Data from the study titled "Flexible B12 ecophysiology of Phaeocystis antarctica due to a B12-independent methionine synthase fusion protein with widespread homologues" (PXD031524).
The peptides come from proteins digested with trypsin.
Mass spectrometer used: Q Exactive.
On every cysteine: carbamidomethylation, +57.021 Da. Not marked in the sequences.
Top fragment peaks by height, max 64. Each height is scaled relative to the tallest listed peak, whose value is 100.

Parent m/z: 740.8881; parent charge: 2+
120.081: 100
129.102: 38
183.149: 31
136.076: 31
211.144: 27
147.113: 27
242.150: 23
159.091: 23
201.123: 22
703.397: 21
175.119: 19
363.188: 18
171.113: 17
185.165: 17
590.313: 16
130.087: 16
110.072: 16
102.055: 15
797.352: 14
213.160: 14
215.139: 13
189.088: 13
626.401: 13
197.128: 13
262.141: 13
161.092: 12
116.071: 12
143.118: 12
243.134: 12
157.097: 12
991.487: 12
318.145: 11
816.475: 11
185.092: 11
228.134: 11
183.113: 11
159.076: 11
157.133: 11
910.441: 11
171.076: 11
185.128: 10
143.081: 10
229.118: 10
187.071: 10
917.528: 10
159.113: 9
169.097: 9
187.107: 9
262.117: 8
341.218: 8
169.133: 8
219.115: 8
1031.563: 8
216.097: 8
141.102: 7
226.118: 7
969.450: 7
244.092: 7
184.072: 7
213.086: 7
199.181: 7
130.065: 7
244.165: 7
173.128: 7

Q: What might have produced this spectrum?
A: STFNNTIINITDK 0.99

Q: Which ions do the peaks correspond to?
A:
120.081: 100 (F immonium)
129.102: 38 (y1-H2O)
183.149: 31 (?)
136.076: 31 (?)
211.144: 27 (?)
147.113: 27 (y1)
242.150: 23 (?)
159.091: 23 (?)
201.123: 22 (?)
703.397: 21 (y6)
175.119: 19 (?)
363.188: 18 (y3)
171.113: 17 (?)
185.165: 17 (?)
590.313: 16 (y5)
130.087: 16 (y1-NH3)
110.072: 16 (?)
102.055: 15 (?)
797.352: 14 (?)
213.160: 14 (?)
215.139: 13 (?)
189.088: 13 (b2)
626.401: 13 (?)
197.128: 13 (?)
262.141: 13 (y2)
161.092: 12 (a2)
116.071: 12 (?)
143.118: 12 (?)
243.134: 12 (?)
157.097: 12 (?)
991.487: 12 (?)
318.145: 11 (b3-H2O)
816.475: 11 (y7)
185.092: 11 (?)
228.134: 11 (?)
183.113: 11 (?)
159.076: 11 (?)
157.133: 11 (?)
910.441: 11 (?)
171.076: 11 (b2-H2O)
185.128: 10 (?)
143.081: 10 (?)
229.118: 10 (?)
187.071: 10 (?)
917.528: 10 (y8)
159.113: 9 (?)
169.097: 9 (?)
187.107: 9 (?)
262.117: 8 (?)
341.218: 8 (internal IIN)
169.133: 8 (?)
219.115: 8 (?)
1031.563: 8 (y9)
216.097: 8 (?)
141.102: 7 (?)
226.118: 7 (?)
969.450: 7 (?)
244.092: 7 (?)
184.072: 7 (?)
213.086: 7 (?)
199.181: 7 (?)
130.065: 7 (?)
244.165: 7 (?)
173.128: 7 (?)

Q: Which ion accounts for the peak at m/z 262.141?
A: m/z 262.141 = y2; the last 2 residues (DK), charge 1+.

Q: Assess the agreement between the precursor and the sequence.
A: Error +3.2 ppm vs. calculated m/z 740.8857.